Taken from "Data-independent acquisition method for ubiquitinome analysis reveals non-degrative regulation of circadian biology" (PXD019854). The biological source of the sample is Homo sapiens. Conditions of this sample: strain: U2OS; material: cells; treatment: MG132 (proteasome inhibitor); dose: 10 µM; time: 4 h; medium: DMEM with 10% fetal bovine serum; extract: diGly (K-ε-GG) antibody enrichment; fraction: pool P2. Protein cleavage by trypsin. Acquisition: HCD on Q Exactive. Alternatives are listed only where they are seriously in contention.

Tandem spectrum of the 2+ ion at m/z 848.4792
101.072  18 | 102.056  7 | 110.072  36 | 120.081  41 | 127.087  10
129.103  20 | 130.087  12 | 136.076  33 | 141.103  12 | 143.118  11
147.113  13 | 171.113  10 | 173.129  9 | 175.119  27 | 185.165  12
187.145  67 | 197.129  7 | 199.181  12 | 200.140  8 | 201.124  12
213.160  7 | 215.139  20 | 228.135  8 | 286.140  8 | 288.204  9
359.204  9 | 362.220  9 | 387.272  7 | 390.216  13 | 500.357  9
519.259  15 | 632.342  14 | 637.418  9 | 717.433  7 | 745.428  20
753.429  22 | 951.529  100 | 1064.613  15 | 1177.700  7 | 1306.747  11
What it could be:
1. K[+114.0429]FELLPTPPLSPSR: very high, 99%
Explained intensity: 49%
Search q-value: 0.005
Order not shown by the fragments: K1-F2, P6-T7, P8-S11, P12-S13
Fragment annotation:
101.072  18 "none" | 102.056  7 "E immonium" | 110.072  36 "none" | 120.081  41 "F immonium" | 127.087  10 "none"
129.103  20 "none" | 130.087  12 "none" | 136.076  33 "none" | 141.103  12 "none" | 143.118  11 "none"
147.113  13 "none" | 171.113  10 "none" | 173.129  9 "internal LS-CO" | 175.119  27 "y1" | 185.165  12 "none"
187.145  67 "none" | 197.129  7 "none" | 199.181  12 "none" | 200.140  8 "none" | 201.124  12 "internal LS"
213.160  7 "none" | 215.139  20 "none" | 228.135  8 "none" | 286.140  8 "none" | 288.204  9 "none"
359.204  9 "y3" | 362.220  9 "a2" | 387.272  7 "none" | 390.216  13 "b2" | 500.357  9 "none"
519.259  15 "b3" | 632.342  14 "b4" | 637.418  9 "none" | 717.433  7 "a5" | 745.428  20 "b5"
753.429  22 "y7" | 951.529  100 "y9" | 1064.613  15 "y10" | 1177.700  7 "y11" | 1306.747  11 "y12"